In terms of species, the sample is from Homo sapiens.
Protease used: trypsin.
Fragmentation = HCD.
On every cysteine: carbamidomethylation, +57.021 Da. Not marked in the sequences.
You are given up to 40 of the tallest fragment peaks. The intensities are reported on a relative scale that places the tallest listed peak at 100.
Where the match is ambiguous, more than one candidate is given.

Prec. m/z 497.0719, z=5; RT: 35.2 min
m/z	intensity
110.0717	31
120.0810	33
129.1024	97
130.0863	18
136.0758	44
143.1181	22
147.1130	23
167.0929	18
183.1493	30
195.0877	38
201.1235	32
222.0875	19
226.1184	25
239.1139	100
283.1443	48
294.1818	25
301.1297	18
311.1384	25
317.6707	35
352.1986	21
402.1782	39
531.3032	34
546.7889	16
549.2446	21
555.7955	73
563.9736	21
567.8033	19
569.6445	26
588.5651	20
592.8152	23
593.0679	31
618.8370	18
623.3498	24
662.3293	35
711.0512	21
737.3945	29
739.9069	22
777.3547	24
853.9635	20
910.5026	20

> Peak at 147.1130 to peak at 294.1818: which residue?
It works out to 147.0688, which fits phenylalanine (F) (residue mass 147.0684).

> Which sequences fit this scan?
* ITHYFIDLNKKENKNSNKFK (prob. 99%)

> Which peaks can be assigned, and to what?
147.1130 y1, 294.1818 y2, 623.3498 y5, 737.3945 y6, 618.8370 y10(2+), 739.9069 y12(2+), 531.3032 y13(3+), 853.9635 y14(2+), 569.6445 y14(3+), 910.5026 y15(2+), 352.1986 b3, 662.3293 b5, 129.1024 y1-H2O, 130.0863 y1-NH3, 402.1782 internal-THY, 549.2446 internal-THYF, 110.0717 imm. H, 120.0810 imm. F, 136.0758 imm. Y